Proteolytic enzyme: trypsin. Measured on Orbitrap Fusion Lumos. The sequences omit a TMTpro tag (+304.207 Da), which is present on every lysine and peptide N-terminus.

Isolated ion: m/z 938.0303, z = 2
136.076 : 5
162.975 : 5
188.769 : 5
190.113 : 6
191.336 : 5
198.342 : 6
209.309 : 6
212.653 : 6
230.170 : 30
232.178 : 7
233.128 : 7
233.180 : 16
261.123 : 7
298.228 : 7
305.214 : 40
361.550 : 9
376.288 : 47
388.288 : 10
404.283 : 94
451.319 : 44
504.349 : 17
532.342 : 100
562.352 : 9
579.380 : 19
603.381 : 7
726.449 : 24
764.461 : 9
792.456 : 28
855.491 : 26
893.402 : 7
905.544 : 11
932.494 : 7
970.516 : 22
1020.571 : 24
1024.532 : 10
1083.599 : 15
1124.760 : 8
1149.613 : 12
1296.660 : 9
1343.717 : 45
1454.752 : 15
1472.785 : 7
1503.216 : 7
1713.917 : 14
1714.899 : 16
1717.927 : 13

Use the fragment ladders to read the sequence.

Charge 2+ and m/z 938.0303 put the neutral mass of the precursor at 1874.046 Da.

y series read C-terminus first; origin at water plus a proton (19.018):
y1 451.319: +432.301 = K(+304.21)
y2 579.380: +128.061 = Q
y3 726.449: +147.069 = F
y4 855.491: +129.042 = E
y5 970.516: +115.025 = D
y6 1083.599: +113.083 = L/I
y8 1343.717: +260.118 = a mass that would fit L/I + M(+15.99), or P + Y
Whole peptide (MH+) minus the last y ion: 531.34 = a mass that would fit A + R, or L/I + N, or Q + V, after taking off the terminal +304.21

b series from the N-terminal end, starting value H+ (1.007):
b1 404.283: +403.276 = V with the terminal +304.21
b2 532.342: +128.059 = Q
b4 792.456: +260.114 = a mass that would fit L/I + M(+15.99), or P + Y
b5 905.544: +113.088 = L/I
b6 1020.571: +115.027 = D
b7 1149.613: +129.042 = E
From the last b ion up to MH+ less water: 707.43 = an unassigned stretch

These steps get as far as VQ[260.114]LDEFQK, leaving the gaps open. L stands for leucine or isoleucine, which have the same mass.

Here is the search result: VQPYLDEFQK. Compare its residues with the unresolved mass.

PY weighs 260.116, for the gap of 260.114.
Total: 1874.043 Da calculated, 1874.046 Da from the precursor.

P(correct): 0.99
Annotated peaks: 451.32 [y1]; 579.38 [y2]; 726.45 [y3]; 855.49 [y4]; 970.52 [y5]; 1083.60 [y6]; 1343.72 [y8]; 404.28 [b1]; 532.34 [b2]; 792.46 [b4]; 905.54 [b5]; 1020.57 [b6]; 1149.61 [b7]; 562.35 [y2-NH3]; 1454.75 [y9-NH3]; 376.29 [a1]; 504.35 [a2]; 764.46 [a4]; 233.13 [internal-PY-CO]; 261.12 [internal-PY]; 136.08 [Imm-Y]; 305.21 [intact tag]